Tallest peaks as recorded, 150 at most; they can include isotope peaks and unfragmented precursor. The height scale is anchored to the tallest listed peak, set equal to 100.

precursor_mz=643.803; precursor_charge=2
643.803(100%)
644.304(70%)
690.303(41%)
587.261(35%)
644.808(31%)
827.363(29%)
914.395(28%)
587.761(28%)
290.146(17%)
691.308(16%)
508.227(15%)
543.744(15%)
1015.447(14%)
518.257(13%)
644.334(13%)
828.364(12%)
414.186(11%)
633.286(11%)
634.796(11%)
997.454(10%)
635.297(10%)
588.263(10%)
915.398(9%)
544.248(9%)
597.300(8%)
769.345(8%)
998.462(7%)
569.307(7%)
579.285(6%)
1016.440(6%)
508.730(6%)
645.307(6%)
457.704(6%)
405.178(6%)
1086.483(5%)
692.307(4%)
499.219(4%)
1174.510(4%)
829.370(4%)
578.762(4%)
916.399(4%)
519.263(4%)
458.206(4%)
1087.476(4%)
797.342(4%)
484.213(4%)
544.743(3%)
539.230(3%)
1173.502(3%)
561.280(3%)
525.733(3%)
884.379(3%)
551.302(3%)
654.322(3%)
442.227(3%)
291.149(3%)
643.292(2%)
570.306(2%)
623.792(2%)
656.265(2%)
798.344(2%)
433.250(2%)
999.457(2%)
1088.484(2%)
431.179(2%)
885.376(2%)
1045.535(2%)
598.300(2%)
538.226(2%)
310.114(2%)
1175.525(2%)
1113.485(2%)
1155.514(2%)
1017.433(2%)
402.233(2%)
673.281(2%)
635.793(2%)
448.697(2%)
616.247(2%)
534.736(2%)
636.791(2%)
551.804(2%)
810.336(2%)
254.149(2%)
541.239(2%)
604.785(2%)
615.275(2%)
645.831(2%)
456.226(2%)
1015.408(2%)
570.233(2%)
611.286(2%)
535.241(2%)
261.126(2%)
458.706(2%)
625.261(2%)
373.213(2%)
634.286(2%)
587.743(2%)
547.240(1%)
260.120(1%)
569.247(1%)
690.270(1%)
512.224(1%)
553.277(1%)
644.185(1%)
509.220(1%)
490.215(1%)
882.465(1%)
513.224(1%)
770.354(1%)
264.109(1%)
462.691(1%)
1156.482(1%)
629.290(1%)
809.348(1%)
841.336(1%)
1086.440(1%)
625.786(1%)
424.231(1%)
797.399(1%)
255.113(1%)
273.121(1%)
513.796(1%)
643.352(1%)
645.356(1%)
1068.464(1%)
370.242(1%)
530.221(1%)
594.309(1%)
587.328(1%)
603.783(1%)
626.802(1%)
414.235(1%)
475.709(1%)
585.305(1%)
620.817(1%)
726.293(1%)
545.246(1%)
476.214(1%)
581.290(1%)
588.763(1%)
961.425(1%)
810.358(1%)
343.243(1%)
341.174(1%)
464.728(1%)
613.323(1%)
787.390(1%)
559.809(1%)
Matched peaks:
* 290.146 = y2
* 405.178 = y3
* 518.257 = y4
* 633.286 = y5
* 690.303 = y6
* 827.363 = y7
* 414.186 = y7++
* 914.395 = y8
* 457.704 = y8++
* 1015.447 = y9
* 508.227 = y9++
* 1086.483 = y10
* 543.744 = y10++
* 1173.502 = y11
* 587.261 = y11++
* 373.213 = b4
* 597.300 = b6
* 654.322 = b7
* 769.345 = b8
* 997.454 = b10
* 273.121 = y2-NH3
* 615.275 = y5-H2O
* 673.281 = y6-NH3
* 809.348 = y7-H2O
* 810.336 = y7-NH3
* 448.697 = y8-H2O++
* 499.219 = y9-H2O++
* 1068.464 = y10-H2O
* 534.736 = y10-H2O++
* 1155.514 = y11-H2O
* 1156.482 = y11-NH3
* 254.149 = b3-H2O
* 442.227 = b5-H2O
* 579.285 = b6-H2O
* 569.307 = a6
* 634.796 = precursor-H2O++
* 643.803 = precursor++
* 310.114 = HGD internal
* 291.149 = y2 isotope
* 458.206 = y8++ isotope
* 458.706 = y8++ 2nd isotope
* 508.730 = y9++ isotope
* 519.263 = y4 isotope
* 535.241 = y10-H2O++ isotope
* 544.248 = y10++ isotope
* 570.306 = a6 isotope
* 587.761 = y11++ isotope
* 588.263 = y11++ 2nd isotope
* 588.763 = y11++ 3rd isotope
* 598.300 = b6 isotope
* 634.286 = y5 isotope
* 635.297 = precursor-H2O++ isotope
* 635.793 = precursor-H2O++ 2nd isotope
* 644.304 = precursor++ isotope
* 644.808 = precursor++ 2nd isotope
* 645.307 = precursor++ 3rd isotope
* 691.308 = y6 isotope
* 692.307 = y6 2nd isotope
* 770.354 = b8 isotope
* 810.358 = y7-H2O isotope
* 828.364 = y7 isotope
* 829.370 = y7 2nd isotope
* 915.398 = y8 isotope
* 916.399 = y8 2nd isotope
* 998.462 = b10 isotope
* 999.457 = b10 2nd isotope
ID: ISATSHGDLDDR
P(correct): 99%
Modifications: none | Formula: C51H83N17O22 | Theoretical neutral mass: 1285.5899 Da | Bond coverage: 10 of 11 | Measured neutral mass: 1285.591 Da | Specificity: one end was not made by the enzyme | Order not shown by the fragments: D11-R12

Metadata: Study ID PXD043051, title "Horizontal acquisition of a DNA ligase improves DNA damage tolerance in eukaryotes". The origin of the sample is Adineta vaga. The sample: material: whole animal soluble protein extract. The digesting enzyme was trypsin. Instrument used: timsTOF Pro.